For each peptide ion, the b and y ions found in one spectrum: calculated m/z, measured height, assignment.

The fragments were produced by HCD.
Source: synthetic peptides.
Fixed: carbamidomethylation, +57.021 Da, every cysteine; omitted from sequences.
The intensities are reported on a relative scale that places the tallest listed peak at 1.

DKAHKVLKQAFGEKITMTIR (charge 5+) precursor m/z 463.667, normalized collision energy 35
175.119[0.43] (y1)
195.129[0.02] (y3++)
226.616[0.06] (b4++)
244.129[0.09] (b2)
260.649[0.02] (y4++)
288.203[0.25] (y2)
290.664[0.20] (b5++)
307.527[0.05] (b8+++)
311.173[0.05] (y5++)
315.166[0.13] (b3)
331.192[0.05] (y8+++)
340.198[0.11] (b6++)
350.214[0.13] (b9+++)
373.893[0.09] (b10+++)
389.251[0.87] (y3)
396.740[0.09] (b7++)
422.915[0.04] (b11+++)
431.763[0.16] (y7++)
441.923[0.02] (b12+++)
452.225[0.18] (b4)
460.787[0.16] (b8++)
484.937[0.04] (b13+++)
508.285[0.05] (y13+++)
520.291[0.61] (y4)
524.795[0.32] (y9++)
527.635[0.03] (b14+++)
545.980[0.03] (y14+++)
560.335[0.10] (b10++)
565.330[0.03] (b15+++)
579.003[0.04] (y15+++)
580.320[0.09] (b5)
598.329[0.25] (y10++)
621.339[1.00] (y5)
621.701[0.02] (y16+++)
633.847[0.21] (y11++)
662.380[0.06] (b12++)
667.387[0.02] (y17+++)
676.375[0.03] (b18+++)
679.389[0.04] (b6)
697.877[0.04] (y12++)
726.902[0.08] (b13++)
734.423[0.29] (y6)
761.924[0.04] (y13++)
790.949[0.02] (b14++)
792.473[0.06] (b7)
818.466[0.03] (y14++)
862.518[0.06] (y7)
1048.582[0.03] (y9)

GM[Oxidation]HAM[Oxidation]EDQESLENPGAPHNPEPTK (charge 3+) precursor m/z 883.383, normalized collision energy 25
147.113[0.10] (y1)
342.123[0.06] (b3)
345.213[0.34] (y3)
411.709[0.06] (y7++)
413.160[0.09] (b4)
460.235[0.34] (y8++)
531.187[0.08] (b9++)
571.309[0.24] (y5)
572.791[1.00] (y11++)
574.703[0.21] (b10++)
629.812[0.29] (y12++)
631.245[0.19] (b11++)
685.352[0.14] (y6)
695.766[0.13] (b12++)
752.788[0.10] (b13++)
865.343[0.26] (b16++)
919.463[0.63] (y8)
932.324[0.08] (b8)
990.500[0.11] (y9)
1039.421[0.08] (b19++)
1047.522[0.19] (y10)
1061.366[0.13] (b9)
1144.575[0.72] (y11)
1148.398[0.16] (b10)
1258.617[0.18] (y12)
1261.482[0.10] (b11)
1387.660[0.10] (y13)
1390.525[0.16] (b12)
1504.568[0.18] (b13)

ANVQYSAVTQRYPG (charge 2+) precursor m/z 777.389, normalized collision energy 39
173.092[0.20] (y2)
186.087[1.00] (b2)
285.156[0.28] (b3)
336.155[0.06] (y3)
413.214[0.03] (b4)
492.257[0.10] (y4)
576.278[0.01] (b5)
620.315[0.08] (y5)
721.363[0.26] (y6)
820.431[0.18] (y7)
891.468[0.17] (y8)
934.463[0.04] (b9)
978.500[0.42] (y9)
1141.564[0.36] (y10)
1218.623[0.03] (b11)
1269.622[0.13] (y11)
1368.691[0.02] (y12)